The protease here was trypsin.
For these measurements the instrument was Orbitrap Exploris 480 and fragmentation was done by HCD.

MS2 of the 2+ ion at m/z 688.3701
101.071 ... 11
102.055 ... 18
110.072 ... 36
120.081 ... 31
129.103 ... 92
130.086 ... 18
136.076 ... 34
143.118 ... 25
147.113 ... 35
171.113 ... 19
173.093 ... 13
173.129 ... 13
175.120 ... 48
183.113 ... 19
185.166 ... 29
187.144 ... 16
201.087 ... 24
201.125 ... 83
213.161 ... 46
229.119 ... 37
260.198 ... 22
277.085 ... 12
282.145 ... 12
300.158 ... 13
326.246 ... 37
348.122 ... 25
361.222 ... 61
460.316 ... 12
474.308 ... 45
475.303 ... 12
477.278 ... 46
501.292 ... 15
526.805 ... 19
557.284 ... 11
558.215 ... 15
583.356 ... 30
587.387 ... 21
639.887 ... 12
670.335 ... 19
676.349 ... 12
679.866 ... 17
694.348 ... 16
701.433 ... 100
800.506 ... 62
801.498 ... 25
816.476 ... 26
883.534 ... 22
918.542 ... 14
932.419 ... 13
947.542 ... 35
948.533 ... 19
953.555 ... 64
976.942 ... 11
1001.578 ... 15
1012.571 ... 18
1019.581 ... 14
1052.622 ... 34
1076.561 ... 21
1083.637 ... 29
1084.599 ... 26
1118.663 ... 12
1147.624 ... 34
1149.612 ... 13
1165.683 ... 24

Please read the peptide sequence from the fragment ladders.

The precursor is at m/z 688.3701, its charge is 2+, and its neutral mass is 1374.726 Da.

Reading the y ions from the C-terminus, with water plus a proton (19.018) as the start:
y1 175.120: +156.102 = R
y3 361.222: +186.102 = a gap that fits S + V (order open)
y4 474.308: +113.086 = L/I
y5 587.387: +113.079 = L/I
y6 701.433: +114.046 = N
y7 800.506: +99.073 = V
y8 947.542: +147.036 = M(+15.99)
y10 1147.624: +200.082 = a gap that fits A + E (order open)
Final y -> MH+: 228.11 = a gap that fits D + L/I, or E + V, or M + P (order open)

b ions read from the N-terminal end; the starting point is a proton (1.007):
b2 229.119: +228.112 = a gap that fits D + L/I, or E + V, or M + P (order open)
b3 300.158: +71.039 = A

The complement of y 947.542 lies 129.04 from b 300.158: E

These steps get as far as {228.112}AEM(+15.99)VNLL{186.102}R, leaving the gaps open. Read L as L or I.

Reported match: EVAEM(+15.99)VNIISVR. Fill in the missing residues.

228.112: EV, 228.111 by calculation
186.102: SV, 186.100 by calculation
Calculated mass 1374.718 Da; observed 1374.726 Da.

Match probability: 99%
Fragment matches:
m/z 175.120: y1
m/z 361.222: y3
m/z 474.308: y4
m/z 587.387: y5
m/z 701.433: y6
m/z 800.506: y7
m/z 947.542: y8
m/z 1147.624: y10
m/z 229.119: b2
m/z 300.158: b3
m/z 282.145: b3-H2O
m/z 102.055: a1
m/z 201.125: a2
m/z 348.122: internal-AEM(+15.99)